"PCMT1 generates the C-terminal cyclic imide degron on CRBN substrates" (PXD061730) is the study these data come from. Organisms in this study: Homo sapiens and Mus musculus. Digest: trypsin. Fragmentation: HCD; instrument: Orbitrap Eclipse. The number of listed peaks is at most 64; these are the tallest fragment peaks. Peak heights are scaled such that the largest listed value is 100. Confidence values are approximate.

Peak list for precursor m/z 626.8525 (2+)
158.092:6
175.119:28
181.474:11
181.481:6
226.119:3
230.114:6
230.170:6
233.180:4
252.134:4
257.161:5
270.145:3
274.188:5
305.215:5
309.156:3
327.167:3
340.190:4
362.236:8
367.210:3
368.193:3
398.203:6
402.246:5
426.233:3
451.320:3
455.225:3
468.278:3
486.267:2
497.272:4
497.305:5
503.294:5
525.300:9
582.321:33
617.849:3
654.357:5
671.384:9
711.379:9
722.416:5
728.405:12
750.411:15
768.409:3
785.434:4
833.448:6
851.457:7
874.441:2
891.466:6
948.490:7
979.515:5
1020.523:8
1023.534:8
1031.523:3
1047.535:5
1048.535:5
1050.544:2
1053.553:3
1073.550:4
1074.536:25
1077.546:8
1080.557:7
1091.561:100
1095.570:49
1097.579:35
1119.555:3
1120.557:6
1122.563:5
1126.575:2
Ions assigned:
* 175.119 = y1 +R
* 274.188 = y2 +V
* 402.246 = y3 +Q
* 503.294 = y4 +T
* 671.384 = y6 +PA
* 728.405 = y7 +G
* 891.466 = y8 +Y
* 362.236 = b1 +[TMTpro]-G
* 525.300 = b2 +Y
* 582.321 = b3 +G
* 750.411 = b5 +PA
* 851.457 = b6 +T
* 979.515 = b7 +Q
* 158.092 = y1-17
* 257.161 = y2-17
* 486.267 = y4-17
* 654.357 = y6-17
* 711.379 = y7-17
* 874.441 = y8-17
* 833.448 = b6-18
* 497.305 = a2
* 722.416 = a5
* 617.849 = precursor-18^2
* 226.119 = int GPA
* 252.134 = int PAT-18
* 270.145 = int PAT
* 327.167 = int GPAT
* 398.203 = int PATQ
* 497.272 = int PATQV
* 305.215 = intact tag
Possible peptides: {"[TMTpro]-GYGPATQVR": 0.99}
Molecular formula: C49[13C]7H90N14[15N]2O16
Bonds covered: 7 of 8
Order not fixed by the main ion series: P4-A5